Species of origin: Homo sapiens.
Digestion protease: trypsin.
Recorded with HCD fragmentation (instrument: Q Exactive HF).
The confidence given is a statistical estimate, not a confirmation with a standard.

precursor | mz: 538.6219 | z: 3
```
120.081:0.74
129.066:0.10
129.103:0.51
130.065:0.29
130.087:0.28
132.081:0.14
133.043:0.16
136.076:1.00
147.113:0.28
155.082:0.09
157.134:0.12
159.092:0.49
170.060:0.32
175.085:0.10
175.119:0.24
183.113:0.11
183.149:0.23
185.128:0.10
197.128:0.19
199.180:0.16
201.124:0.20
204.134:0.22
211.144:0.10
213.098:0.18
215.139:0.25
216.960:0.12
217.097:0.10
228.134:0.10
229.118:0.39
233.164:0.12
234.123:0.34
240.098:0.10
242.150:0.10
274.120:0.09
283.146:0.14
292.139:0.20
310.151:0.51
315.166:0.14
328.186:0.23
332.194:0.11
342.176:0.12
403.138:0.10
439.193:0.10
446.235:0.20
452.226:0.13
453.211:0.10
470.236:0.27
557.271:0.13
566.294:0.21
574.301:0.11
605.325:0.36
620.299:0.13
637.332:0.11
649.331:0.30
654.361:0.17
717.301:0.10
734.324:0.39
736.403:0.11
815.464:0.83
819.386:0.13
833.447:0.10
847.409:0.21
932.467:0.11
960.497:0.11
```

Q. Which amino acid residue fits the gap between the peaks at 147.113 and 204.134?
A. The gap amounts to 57.021; the matching residue is glycine (G) at residue mass 57.021.

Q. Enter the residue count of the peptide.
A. The peptide has 14 residues.

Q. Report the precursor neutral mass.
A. 1612.844 Da [(m/z − 1.00728) × 3].

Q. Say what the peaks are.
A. {"147.113": "y(1) +K", "204.134": "y(2) +G", "332.194": "y(3) +Q", "446.235": "y(4) +N", "574.301": "y(5) +Q", "734.324": "y(6) +C(cam)", "847.409": "y(7) +L", "960.497": "y(8) +L", "242.150": "b(2) +QL", "470.236": "b(4) +NN", "654.361": "b(6) +LA", "129.103": "y(1)-H2O", "130.087": "y(1)-NH3", "315.166": "y(3)-NH3", "557.271": "y(5)-NH3", "717.301": "y(6)-NH3", "452.226": "b(4)-H2O", "453.211": "b(4)-NH3", "566.294": "b(5)-NH3", "637.332": "b(6)-NH3", "342.176": "int(LNN)", "403.138": "int(C(cam)QN)", "133.043": "Imm-C(cam)"}

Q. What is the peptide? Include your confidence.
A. QLNNLALLC(cam)QNQGK
Chance of being right: 0.99